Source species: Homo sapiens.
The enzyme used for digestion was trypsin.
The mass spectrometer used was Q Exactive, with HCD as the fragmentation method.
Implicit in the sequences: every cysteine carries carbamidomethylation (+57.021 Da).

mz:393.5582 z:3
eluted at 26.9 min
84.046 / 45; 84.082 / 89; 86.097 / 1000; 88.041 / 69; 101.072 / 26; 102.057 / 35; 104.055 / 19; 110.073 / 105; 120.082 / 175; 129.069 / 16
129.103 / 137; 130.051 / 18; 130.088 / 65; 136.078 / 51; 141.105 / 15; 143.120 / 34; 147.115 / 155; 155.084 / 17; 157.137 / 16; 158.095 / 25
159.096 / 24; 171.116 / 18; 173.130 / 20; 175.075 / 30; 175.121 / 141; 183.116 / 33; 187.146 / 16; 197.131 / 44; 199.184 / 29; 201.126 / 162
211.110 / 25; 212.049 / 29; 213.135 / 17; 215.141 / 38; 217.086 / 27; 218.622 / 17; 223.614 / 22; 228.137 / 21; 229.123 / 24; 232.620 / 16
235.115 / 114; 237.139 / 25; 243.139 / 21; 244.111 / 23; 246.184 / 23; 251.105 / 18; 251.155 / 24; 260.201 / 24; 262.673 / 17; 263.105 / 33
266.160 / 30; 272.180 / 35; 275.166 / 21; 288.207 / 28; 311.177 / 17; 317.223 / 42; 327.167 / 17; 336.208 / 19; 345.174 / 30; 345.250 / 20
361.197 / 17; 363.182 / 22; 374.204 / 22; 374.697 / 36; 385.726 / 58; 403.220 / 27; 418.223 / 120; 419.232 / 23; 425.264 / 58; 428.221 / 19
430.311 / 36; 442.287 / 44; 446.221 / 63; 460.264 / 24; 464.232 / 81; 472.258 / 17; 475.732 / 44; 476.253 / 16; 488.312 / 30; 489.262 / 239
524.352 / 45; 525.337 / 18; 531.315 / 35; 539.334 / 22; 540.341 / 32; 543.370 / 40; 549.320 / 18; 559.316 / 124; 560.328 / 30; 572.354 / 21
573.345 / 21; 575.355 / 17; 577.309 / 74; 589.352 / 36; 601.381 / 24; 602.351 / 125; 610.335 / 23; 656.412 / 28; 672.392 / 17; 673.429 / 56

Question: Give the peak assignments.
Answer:
86.10: imm(L/I)
489.26: y4
175.12: y1
602.35: y5
418.22: y3
235.12: b2
110.07: imm(H)
464.23: b4
577.31: b5
446.22: b4-H2O
84.05: imm(Q-NH3)
197.13: internal-TI-H2O
215.14: internal-TI
345.17: b3-H2O
101.07: imm(Q)
158.10: y1-NH3
159.10: imm(W)
244.11: internal-GW
223.61: b4-H2O²⁺
363.18: b3
549.32: a5
327.17: internal-PQT
361.20: y2
672.39: b6-H2O
232.62: b4²⁺
187.15: internal-TI-CO

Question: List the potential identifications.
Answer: HPQTIIAGWR [firm]